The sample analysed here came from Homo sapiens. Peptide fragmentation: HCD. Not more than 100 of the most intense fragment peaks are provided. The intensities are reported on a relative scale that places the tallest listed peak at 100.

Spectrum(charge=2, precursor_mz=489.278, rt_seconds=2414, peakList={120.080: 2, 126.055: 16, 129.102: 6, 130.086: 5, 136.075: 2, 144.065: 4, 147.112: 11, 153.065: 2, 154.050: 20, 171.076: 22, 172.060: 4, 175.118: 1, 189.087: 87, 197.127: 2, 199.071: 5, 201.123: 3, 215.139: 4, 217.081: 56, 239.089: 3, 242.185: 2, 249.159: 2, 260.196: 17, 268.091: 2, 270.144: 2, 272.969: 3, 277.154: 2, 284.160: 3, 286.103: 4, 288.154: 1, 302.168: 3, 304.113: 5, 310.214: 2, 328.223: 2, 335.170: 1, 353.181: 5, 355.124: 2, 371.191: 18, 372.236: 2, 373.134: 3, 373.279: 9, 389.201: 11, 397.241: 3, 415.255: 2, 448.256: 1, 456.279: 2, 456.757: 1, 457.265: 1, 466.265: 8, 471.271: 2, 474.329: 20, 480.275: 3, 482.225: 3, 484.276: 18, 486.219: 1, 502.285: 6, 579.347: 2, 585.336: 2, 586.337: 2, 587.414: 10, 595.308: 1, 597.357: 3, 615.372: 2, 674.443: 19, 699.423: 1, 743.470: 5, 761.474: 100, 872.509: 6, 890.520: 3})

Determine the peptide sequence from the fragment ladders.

Precursor m/z = 489.278, charge = 2+, neutral mass = 976.541 Da.

The y ions, taken from the C-terminus, build up from water plus a proton (19.018):
y1 147.112: +128.094 = K
y2 260.196: +113.084 = L/I
y3 373.279: +113.083 = L/I
y4 474.329: +101.050 = T
y5 587.414: +113.085 = L/I
y6 674.443: +87.029 = S
y7 761.474: +87.031 = S
y8 890.520: +129.046 = E
From the final y ion to the whole peptide (MH+): 87.03 = S

b ions in order from the N-terminus, measured from a proton (1.007):
b2 217.081: +216.074 = maybe D + T, or E + S; order not shown
b3 304.113: +87.032 = S

The matched peptide reads SESSITILK and has a calculated mass of 976.544 Da. The masses do not tell L from I, so that choice is not read from the ladders.

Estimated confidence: confident, 99%
Assignments: 129.102 is y1-H2O, 130.086 is y1-NH3, 147.112 is y1, 189.087 is a2, 197.127 is int. IT-H2O, 199.071 is b2-H2O, 201.123 is int. SI, 215.139 is int. IT, 217.081 is b2, 242.185 is y2-H2O, 260.196 is y2, 270.144 is int. SSI-H2O, 284.160 is int. SIT-H2O, 286.103 is b3-H2O, 288.154 is int. SSI, 302.168 is int. SIT, 304.113 is b3, 310.214 is int. ITI-H2O, 328.223 is int. ITI, 372.236 is y7-H2O(2+), 373.134 is b4-H2O, 373.279 is y3, 389.201 is int. SSIT, 415.255 is int. SITI, 474.329 is y4, 480.275 is precursor-H2O(2+), 486.219 is b5-H2O, 587.414 is y5, 674.443 is y6, 743.470 is y7-H2O, 761.474 is y7, 872.509 is y8-H2O, 890.520 is y8